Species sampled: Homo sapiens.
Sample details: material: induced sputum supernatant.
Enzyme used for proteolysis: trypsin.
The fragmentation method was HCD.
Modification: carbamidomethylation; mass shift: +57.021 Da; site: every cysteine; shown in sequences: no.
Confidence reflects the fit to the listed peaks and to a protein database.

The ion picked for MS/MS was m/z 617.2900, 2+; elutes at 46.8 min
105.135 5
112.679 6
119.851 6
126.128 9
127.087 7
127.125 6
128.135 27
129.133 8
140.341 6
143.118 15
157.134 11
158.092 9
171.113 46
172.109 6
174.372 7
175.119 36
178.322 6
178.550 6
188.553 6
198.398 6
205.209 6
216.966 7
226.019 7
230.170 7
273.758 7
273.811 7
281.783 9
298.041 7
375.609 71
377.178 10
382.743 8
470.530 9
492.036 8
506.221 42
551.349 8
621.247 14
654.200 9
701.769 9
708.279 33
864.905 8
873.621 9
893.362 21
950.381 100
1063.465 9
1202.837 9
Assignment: VAIGGQSDESDR
Estimated confidence: probable, 85%
Lower-ranked matches: VAIGGQSN(+0.98)ESDR, unlikely, 5%
More than one peptide fits the precursor and some of the fragments.
Modifications: none
Elemental formula: C48H80N16O22
Calculated mass: 1232.5633 Da
Precursor error: +1.7 ppm
Bond coverage: 8 of 11
Observed mass: 1232.565 Da
Residues whose order the peaks leave open: V1-A2, G5-Q6, S10-D11
Fragment annotation (top candidate): y1 at 175.12; y3 at 377.18; y4 at 506.22; y5 at 621.25; y6 at 708.28; y8 at 893.36; y9 at 950.38; y10 at 1063.47; b2 at 171.11; y1-NH3 at 158.09; a2 at 143.12